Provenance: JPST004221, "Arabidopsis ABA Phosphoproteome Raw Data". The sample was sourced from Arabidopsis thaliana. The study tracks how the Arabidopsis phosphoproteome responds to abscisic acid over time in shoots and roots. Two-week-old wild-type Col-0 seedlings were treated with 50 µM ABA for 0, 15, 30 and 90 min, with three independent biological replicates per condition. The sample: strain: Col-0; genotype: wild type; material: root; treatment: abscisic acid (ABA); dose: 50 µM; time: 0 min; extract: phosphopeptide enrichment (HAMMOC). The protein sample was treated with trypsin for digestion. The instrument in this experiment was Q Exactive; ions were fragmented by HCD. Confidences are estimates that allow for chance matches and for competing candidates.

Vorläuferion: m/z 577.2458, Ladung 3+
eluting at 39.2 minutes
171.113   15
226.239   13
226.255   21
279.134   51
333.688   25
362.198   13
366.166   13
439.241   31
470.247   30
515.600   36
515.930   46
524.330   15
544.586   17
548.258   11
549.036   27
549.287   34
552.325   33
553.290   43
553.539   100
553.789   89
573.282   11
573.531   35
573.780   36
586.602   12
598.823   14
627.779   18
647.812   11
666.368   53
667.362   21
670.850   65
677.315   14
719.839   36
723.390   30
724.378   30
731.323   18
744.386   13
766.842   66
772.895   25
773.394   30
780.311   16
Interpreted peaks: 279.13 [y2], 780.31 [y12++], 171.11 [b2], 731.32 [y12-H3PO4++], 766.84 [y13-H3PO4++], 677.32 [b12-H3PO4++], 544.59 [p-H3PO4+++]
Matches: {"VASDTYREPHQS(+79.97)PY": 0.35, "VAS(+79.97)DTYREPHQSPY": 0.15, "VASDT(+79.97)YREPHQSPY": 0.05}